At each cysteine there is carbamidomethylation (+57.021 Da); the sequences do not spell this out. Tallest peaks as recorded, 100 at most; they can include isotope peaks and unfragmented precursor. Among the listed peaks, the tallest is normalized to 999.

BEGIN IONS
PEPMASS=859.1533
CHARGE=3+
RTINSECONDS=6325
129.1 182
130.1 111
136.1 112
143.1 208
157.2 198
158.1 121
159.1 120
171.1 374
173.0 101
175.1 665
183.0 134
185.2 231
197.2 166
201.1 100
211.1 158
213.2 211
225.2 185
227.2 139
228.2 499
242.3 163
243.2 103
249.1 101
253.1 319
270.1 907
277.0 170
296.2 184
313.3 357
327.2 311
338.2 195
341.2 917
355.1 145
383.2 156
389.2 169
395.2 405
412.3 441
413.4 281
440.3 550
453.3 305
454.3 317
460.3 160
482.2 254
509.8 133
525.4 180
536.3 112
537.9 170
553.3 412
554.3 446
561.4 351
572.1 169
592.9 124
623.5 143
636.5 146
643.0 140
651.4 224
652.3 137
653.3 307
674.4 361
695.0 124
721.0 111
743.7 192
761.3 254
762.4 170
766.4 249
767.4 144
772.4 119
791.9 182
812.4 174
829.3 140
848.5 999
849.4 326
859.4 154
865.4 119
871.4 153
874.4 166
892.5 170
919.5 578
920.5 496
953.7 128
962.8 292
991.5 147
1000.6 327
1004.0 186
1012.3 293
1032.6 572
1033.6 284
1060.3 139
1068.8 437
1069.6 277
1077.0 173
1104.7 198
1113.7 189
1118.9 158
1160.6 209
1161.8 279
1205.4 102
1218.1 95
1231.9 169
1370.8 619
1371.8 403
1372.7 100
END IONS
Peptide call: LGVAVLVTSLHDPLQLASSITAVDR, 99%
Theoretical neutral mass: 2574.4381 Da
Mass error: -0.0 ppm
Share of listed intensity explained: 46%
Backbone bonds with an ion: 19 of 24
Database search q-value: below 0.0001
Measured neutral mass: 2574.438 Da
Stretches of unproven order: T8-H11, P13-L14, V23-D24
What each peak is:
143.1 → a2
171.1 → b2
175.1 → y1
242.3 → a3
270.1 → b3
341.2 → b4
389.2 → y3
440.3 → b5
460.3 → y4
525.4 → a6
553.3 → b6
561.4 → y5
643.0 → b13-H2O++
674.4 → y6
743.7 → y14++
761.3 → y7
772.4 → b15++
829.3 → b16++
848.5 → y8
849.4 → y8 13C
919.5 → y9
953.7 → b10 or y18-H2O++
962.8 → y18++
1012.3 → y19++
1032.6 → y10
1033.6 → y10 13C
1068.8 → y20++
1160.6 → y11
1231.9 → y24++
1370.8 → y13
1371.8 → y13 13C

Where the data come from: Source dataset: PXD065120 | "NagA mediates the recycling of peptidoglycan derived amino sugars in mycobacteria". The sample was obtained from Mycolicibacterium smegmatis. Experimental condition: material: whole cells; medium: Middlebrook 7H9; time: mid-exponential phase (OD600 0.8); genotype: nagA deletion mutant. Digestion enzyme: trypsin. Instrument: Orbitrap Fusion. MS2 resolution: low (0.5 m/z tolerance).